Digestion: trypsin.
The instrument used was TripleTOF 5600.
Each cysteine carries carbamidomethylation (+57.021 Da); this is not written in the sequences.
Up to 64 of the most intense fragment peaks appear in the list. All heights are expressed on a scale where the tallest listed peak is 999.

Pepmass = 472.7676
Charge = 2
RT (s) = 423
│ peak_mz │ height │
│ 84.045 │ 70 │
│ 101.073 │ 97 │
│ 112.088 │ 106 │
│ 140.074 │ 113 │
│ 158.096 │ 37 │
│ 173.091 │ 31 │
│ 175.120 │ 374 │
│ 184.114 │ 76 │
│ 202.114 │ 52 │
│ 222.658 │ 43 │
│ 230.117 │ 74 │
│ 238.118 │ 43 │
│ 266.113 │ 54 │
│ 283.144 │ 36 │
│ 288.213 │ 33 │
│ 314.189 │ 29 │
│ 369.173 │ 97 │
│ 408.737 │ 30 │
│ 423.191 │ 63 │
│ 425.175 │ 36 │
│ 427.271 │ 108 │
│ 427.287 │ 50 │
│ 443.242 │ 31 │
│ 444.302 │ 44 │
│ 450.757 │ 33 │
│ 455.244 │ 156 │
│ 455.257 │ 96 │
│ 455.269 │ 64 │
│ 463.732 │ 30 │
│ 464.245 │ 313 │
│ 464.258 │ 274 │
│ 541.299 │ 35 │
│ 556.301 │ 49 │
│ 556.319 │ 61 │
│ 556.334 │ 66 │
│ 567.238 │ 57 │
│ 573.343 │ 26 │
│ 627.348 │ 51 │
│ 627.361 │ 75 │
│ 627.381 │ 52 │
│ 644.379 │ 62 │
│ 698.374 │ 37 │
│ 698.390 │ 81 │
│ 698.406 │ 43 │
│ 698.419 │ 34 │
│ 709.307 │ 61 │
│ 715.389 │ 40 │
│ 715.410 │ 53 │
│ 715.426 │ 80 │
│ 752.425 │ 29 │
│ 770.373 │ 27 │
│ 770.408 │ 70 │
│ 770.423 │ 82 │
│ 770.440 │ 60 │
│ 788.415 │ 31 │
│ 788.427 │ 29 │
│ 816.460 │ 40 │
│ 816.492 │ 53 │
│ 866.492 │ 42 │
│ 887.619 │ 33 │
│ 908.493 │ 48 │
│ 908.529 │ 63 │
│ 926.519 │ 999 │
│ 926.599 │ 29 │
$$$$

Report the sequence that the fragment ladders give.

At charge 2+, a precursor m/z of 472.7676 gives a neutral mass of 943.521 Da.

Starting from water plus a proton (19.018), the y series reads from the C-terminus:
y1 175.120: +156.102 = R
y3 444.302: +269.182 = maybe L/I + R; order not shown
y4 573.343: +129.041 = E
y5 644.379: +71.036 = A
y6 715.426: +71.047 = A
y7 816.460: +101.034 = T
Taking the last y ion from MH+ leaves 128.07 = Q

b series, read from the N-terminus, starting from a proton (1.007):
b2 230.117: +229.110 = maybe Q + T; order not shown
b ion 770.423: +540.306 = unidentified residues
What is left from the last b ion to MH+ less water: 156.09 = R

That gives QTAAE<gap 269.182>R; these steps do not settle the rest.

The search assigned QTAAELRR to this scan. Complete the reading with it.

269.182 Da is LR, whose residues add up to 269.185.
Total: 943.520 Da calculated, 943.521 Da from the precursor.

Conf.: high, 99%
Interpreted peaks:
- y1+ +R, 175.120
- y3+ +LR, 444.302
- y4+ +E, 573.343
- y5+ +A, 644.379
- y6+ +A, 715.426
- y7+ +T, 816.460
- y7++, 408.737
- b2+ +QT, 230.117
- b7+, 770.423
- y2-NH3+, 314.189
- y3-NH3+, 427.271
- y4-NH3+, 556.319
- y5-NH3+, 627.361
- y6-NH3+, 698.390
- b3-H2O+, 283.144
- parent-NH3++, 464.258
- imm(E-H2O), 84.045
- imm(R-NH3), 112.088